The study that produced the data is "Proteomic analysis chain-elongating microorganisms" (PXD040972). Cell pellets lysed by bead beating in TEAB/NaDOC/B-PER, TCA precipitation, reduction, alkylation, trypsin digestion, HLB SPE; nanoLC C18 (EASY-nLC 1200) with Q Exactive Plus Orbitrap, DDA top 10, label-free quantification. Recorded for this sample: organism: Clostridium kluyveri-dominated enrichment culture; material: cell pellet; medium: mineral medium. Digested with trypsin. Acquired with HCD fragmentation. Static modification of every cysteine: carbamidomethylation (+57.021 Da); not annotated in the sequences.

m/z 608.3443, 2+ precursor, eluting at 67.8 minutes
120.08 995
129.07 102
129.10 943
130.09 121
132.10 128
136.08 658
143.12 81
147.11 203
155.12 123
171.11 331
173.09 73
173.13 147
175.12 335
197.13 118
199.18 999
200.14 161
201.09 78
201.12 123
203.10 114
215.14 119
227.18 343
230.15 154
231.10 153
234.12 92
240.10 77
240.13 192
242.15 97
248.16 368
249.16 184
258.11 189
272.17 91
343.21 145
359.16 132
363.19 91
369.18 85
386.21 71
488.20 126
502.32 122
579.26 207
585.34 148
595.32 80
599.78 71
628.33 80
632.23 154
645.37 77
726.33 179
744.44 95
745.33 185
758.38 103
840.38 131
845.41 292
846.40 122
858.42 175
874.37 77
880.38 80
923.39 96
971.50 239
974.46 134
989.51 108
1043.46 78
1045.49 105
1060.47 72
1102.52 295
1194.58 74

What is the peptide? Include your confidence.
{"ILTEQEKELI": 0.99}

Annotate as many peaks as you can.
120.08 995 none
129.07 102 none
129.10 943 none
130.09 121 none
132.10 128 y1
136.08 658 none
143.12 81 none
147.11 203 none
155.12 123 none
171.11 331 none
173.09 73 none
173.13 147 none
175.12 335 none
197.13 118 none
199.18 999 a2
200.14 161 none
201.09 78 none
201.12 123 none
203.10 114 none
215.14 119 none
227.18 343 b2
230.15 154 none
231.10 153 none
234.12 92 none
240.10 77 none
240.13 192 none
242.15 97 none
248.16 368 none
249.16 184 none
258.11 189 none
272.17 91 none
343.21 145 none
359.16 132 none
363.19 91 none
369.18 85 none
386.21 71 none
488.20 126 none
502.32 122 y4
579.26 207 none
585.34 148 none
595.32 80 none
599.78 71 none
628.33 80 none
632.23 154 none
645.37 77 none
726.33 179 none
744.44 95 none
745.33 185 none
758.38 103 none
840.38 131 none
845.41 292 none
846.40 122 none
858.42 175 none
874.37 77 none
880.38 80 none
923.39 96 none
971.50 239 b8
974.46 134 none
989.51 108 y8
1043.46 78 none
1045.49 105 none
1060.47 72 none
1102.52 295 none
1194.58 74 none

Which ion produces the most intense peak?
Ion: a2. m/z: 199.18. Corresponds to the first 2 residues (IL), charge 1+, minus CO.

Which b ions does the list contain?
b2 and b8.

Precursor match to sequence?
The calculated m/z is 608.3452, so the error is -1.5 ppm.

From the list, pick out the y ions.
y1, y4 and y8.